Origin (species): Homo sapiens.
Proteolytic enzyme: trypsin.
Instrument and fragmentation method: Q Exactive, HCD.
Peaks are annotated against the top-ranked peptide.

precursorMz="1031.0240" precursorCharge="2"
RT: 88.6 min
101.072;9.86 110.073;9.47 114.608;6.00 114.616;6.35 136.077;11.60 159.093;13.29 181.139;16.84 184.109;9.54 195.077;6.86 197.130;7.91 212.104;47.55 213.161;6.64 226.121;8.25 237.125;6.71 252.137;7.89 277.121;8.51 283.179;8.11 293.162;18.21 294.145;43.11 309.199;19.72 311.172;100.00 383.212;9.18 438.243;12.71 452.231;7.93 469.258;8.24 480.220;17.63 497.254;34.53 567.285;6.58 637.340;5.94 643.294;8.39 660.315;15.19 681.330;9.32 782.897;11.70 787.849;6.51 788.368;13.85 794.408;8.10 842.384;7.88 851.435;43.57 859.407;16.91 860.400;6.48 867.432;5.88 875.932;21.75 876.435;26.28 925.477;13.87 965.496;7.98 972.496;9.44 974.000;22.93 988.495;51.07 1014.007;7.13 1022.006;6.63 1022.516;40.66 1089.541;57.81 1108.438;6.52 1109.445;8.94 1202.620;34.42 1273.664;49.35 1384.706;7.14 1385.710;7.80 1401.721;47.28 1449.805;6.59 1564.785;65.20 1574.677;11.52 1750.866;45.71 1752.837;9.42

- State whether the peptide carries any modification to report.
  Yes. Modification(s): a heavy SILAC label on R17.

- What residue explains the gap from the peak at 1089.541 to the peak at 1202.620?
  Gap: 113.079 | Match: leucine or isoleucine (L/I) | Residue mass: 113.084

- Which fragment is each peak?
  y1 +R(+6) 181.139 | y2 +Q 309.199 | y3 +E 438.243 | y4 +E 567.285 | y5 +N 681.330 | y6 +L 794.408 | y7 +G 851.435 | y8 +H 988.495 | y9 +T 1089.541 | y10 +L 1202.620 | y11 +A 1273.664 | y11^2 637.340 | y12 +Q 1401.721 | y13 +Y 1564.785 | y13^2 782.897 | y14 +W 1750.866 | y14^2 875.932 | y15^2 +V 925.477 | y16^2 +P 974.000 | b2 +NP 212.104 | b3 +V 311.172 | b4 +W 497.254 | b5 +Y 660.315 | b6 +Q 788.368 | b7 +A 859.407 | b8 +L 972.496 | b15 1752.837 | y12-17 1384.706 | y14-17^2 867.432 | y16-17^2 965.496 | b2-17 195.077 | b3-18 293.162 | b3-17 294.145 | b4-17 480.220 | b5-17 643.294 | b7-17 842.384 | a2 184.109 | a3 283.179 | a4 469.258 | parent-18^2 1022.006 | parent-17^2 1022.516 | internal-PV 197.130 | internal-PVW 383.212 | imm Q 101.072 | imm H 110.073 | imm Y 136.077 | imm W 159.093 | y14^2+i 876.435 | y12-17+i 1385.710

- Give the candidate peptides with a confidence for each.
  {"NPVWYQALTHGLNEEQR(+6)": 0.99}

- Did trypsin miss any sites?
  Missed sites: 0.